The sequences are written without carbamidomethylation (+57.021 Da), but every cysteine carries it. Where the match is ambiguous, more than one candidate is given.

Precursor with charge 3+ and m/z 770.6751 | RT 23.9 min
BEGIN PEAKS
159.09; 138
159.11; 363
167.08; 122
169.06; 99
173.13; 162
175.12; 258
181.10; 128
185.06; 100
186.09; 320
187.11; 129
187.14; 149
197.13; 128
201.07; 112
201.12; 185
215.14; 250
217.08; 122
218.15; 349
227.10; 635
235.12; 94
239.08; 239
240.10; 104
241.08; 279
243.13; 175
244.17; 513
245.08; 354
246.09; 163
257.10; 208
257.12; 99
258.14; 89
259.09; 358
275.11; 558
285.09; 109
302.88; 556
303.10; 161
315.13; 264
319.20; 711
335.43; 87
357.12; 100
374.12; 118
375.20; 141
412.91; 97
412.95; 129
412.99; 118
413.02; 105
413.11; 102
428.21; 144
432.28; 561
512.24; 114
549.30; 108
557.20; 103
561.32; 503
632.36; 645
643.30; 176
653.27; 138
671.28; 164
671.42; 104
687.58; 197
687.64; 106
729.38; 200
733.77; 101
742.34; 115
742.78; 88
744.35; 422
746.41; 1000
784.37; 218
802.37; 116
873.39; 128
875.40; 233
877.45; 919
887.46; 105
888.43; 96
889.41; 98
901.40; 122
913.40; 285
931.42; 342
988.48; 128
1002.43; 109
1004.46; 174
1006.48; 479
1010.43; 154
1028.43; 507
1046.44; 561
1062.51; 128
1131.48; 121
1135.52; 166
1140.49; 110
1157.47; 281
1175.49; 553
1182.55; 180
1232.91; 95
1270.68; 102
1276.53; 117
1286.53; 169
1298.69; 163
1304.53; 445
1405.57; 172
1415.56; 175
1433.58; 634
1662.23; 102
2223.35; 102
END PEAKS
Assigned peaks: no ion series assigned
Interpretation: none found
Neutral mass: 2309.003 Da

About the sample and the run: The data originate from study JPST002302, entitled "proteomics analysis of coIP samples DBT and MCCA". Organism(s): Mus musculus. Conditions of this sample: genotype: wild type; treatment: IgG control pull-down. The protease here was trypsin. The instrument was Q Exactive, and the fragmentation method was HCD.